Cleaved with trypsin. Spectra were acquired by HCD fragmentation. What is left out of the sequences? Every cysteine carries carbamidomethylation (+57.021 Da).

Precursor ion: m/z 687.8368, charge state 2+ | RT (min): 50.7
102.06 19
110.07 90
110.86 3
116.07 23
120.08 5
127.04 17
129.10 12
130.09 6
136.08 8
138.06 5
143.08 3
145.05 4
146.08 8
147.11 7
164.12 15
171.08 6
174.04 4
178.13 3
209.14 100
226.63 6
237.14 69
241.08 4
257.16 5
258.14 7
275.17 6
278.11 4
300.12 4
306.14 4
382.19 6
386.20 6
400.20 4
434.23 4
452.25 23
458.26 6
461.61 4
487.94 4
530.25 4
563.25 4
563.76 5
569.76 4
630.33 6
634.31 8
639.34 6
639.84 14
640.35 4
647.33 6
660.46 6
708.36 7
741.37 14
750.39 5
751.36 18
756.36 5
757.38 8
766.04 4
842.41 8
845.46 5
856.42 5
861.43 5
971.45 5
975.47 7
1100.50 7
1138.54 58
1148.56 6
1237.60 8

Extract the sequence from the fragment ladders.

Precursor (2+) at m/z 687.8368: neutral mass 1373.659 Da.

y series read C-terminus first; origin at water plus a proton (19.018):
y1 147.11: +128.09 = K
y2 275.17: +128.06 = Q
y ion 634.31: +359.14 = a gap that this step does not resolve
y ion 861.43: +227.12 = possibly A + R, or L/I + N, or Q + V (order not shown)
y ion 975.47: +114.04 = N
y ion 1138.54: +163.07 = Y
y ion 1237.60: +99.06 = V
Difference between MH+ and the last y ion: 137.07 = H

From a start of one proton (1.007), the b ions read from the N-terminal end:
b2 237.14: +236.13 = possibly H + V (order not shown)
b3 400.20: +163.06 = Y
b ion 741.37: +341.17 = a gap that this step does not resolve
b ion 842.41: +101.04 = T
b ion 971.45: +129.04 = E
b ion 1100.50: +129.05 = E
From: last b ion; to: whole peptide (MH+ - H2O); difference: 256.16 = possibly K + Q (order not shown)

Partial sequence: HVYN(227.12 Da)TEEQK.

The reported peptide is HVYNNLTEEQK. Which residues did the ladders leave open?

NL accounts for the 227.12 gap (calc. 227.127).
The peptide's calculated mass is 1373.658 Da.

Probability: 99%
Peak annotations:
m/z 147.11: y1
m/z 275.17: y2
m/z 634.31: y5
m/z 861.43: y7
m/z 975.47: y8
m/z 1138.54: y9
m/z 1237.60: y10
m/z 237.14: b2
m/z 400.20: b3
m/z 741.37: b6
m/z 842.41: b7
m/z 971.45: b8
m/z 1100.50: b9
m/z 129.10: y1-H2O
m/z 130.09: y1-NH3
m/z 257.16: y2-H2O
m/z 258.14: y2-NH3
m/z 386.20: y3-H2O
m/z 382.19: b3-H2O
m/z 209.14: a2
m/z 278.11: int. YN
m/z 102.06: immonium E
m/z 110.07: immonium H
m/z 136.08: immonium Y